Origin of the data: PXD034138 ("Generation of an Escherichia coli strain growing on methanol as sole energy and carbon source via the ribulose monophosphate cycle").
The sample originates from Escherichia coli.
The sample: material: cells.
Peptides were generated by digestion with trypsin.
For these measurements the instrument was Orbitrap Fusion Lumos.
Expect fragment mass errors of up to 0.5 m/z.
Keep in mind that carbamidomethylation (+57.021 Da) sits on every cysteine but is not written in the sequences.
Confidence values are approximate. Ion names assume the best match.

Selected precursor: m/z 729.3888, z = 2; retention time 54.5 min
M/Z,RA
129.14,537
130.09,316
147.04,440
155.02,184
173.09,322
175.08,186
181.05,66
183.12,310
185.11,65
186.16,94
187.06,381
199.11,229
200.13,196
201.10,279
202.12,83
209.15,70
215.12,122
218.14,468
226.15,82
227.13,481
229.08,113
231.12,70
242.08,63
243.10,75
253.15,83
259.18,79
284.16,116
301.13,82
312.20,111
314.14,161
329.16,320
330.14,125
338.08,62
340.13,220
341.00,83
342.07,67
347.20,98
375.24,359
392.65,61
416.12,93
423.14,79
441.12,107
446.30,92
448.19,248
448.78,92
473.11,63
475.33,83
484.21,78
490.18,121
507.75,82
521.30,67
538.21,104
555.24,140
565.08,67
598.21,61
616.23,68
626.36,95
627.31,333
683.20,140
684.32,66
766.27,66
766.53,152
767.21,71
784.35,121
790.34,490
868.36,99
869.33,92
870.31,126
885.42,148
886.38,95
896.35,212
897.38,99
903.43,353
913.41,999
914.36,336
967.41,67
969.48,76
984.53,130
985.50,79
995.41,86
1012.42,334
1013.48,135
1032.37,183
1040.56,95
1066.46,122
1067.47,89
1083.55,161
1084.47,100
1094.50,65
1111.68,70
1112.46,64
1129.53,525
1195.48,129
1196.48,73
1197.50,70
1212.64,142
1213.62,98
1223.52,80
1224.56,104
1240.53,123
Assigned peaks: y1 +K = 147.04; y2 +A = 218.14; y3 +E = 347.20; y4 +V = 446.30; y9 = 903.43; b3 +(carb)-RIQ = 441.12; b4 +N = 555.24; b5 +A = 626.36; b6 +G = 683.20; b7 +T = 784.35; b7²⁺ = 392.65; b8 +E = 913.41; b9 +V = 1012.42; b10 +V = 1111.68; b11 +E = 1240.53; y1-H2O = 129.14; y2-NH3 = 201.10; b3-H2O = 423.14; b4-NH3 = 538.21; b7-H2O = 766.27; b8-NH3 = 896.35; b9-NH3 = 995.41; b10-NH3 = 1094.50; b11-NH3 = 1223.52; a5 = 598.21; a9 = 984.53; a10 = 1083.55; a11 = 1212.64; y3-H2O or y6-H2O²⁺ = 329.16; y9-H2O or a8 = 885.42; b6+i = 684.32; b8-NH3+i = 897.38; b8+i = 914.36; b9+i = 1013.48
Possible identities:
  (carb)-RIQNAGTEVVEAK | more likely than not
Precursor neutral mass: 1456.763 Da